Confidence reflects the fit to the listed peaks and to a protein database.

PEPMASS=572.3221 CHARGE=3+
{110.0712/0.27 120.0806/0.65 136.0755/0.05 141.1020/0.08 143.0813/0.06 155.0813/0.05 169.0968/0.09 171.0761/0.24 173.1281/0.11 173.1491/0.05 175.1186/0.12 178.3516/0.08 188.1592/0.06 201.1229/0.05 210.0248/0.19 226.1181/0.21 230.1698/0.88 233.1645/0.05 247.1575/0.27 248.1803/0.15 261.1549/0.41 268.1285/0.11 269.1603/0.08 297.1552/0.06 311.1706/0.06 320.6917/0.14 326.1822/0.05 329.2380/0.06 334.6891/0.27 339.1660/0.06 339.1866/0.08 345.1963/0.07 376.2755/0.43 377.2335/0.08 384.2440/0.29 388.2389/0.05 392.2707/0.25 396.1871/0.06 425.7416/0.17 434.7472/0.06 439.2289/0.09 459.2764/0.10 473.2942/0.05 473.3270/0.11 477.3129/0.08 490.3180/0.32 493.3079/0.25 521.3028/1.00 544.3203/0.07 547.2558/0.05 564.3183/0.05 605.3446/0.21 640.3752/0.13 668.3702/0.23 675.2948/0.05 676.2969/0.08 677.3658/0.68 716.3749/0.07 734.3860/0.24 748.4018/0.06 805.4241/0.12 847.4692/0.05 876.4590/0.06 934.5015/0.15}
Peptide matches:
* (tmt)-PGHFISIEDNK(tmt) - 0.99
Mods: a TMT 6/10/11-plex tag on the N-terminus and a TMT 6/10/11-plex tag on K11 | Elemental formula: C72[13C]8H125N17[15N]2O22 | Precursor mass error: -0.6 ppm | Backbone bonds with an ion: 9 of 10 | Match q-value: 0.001 | Protein match: Mitochondrial tRNA-specific 2-thiouridylase 1 (TRMU, O75648) | Position in protein: 241-251 | Organism: Homo sapiens | Residues whose order the peaks leave open: P1-G2
Labelled peaks: {"110.0712": "immonium H", "120.0806": "immonium F", "173.1281": "internal-IS-CO", "201.1229": "internal-IS", "230.1698": "cleaved tag", "261.1549": "b3^2+", "334.6891": "b4^2+", "376.2755": "y1", "384.2440": "b2", "425.7416": "b6-H2O^2+", "434.7472": "b6^2+", "473.2942": "y2-NH3", "490.3180": "y2", "493.3079": "a3", "521.3028": "b3", "605.3446": "y3", "640.3752": "a4", "668.3702": "b4", "716.3749": "y4-H2O", "734.3860": "y4", "847.4692": "y5", "934.5015": "y6"}

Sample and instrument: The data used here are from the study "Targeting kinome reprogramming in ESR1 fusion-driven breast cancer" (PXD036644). Organisms in this study: Homo sapiens and Mus musculus. The sample: material: patient-derived xenograft tumor; clinical group: ER-positive breast cancer; fraction: 04. Enzymatic digestion was performed using trypsin. Fragmentation: HCD; instrument: LTQ Orbitrap.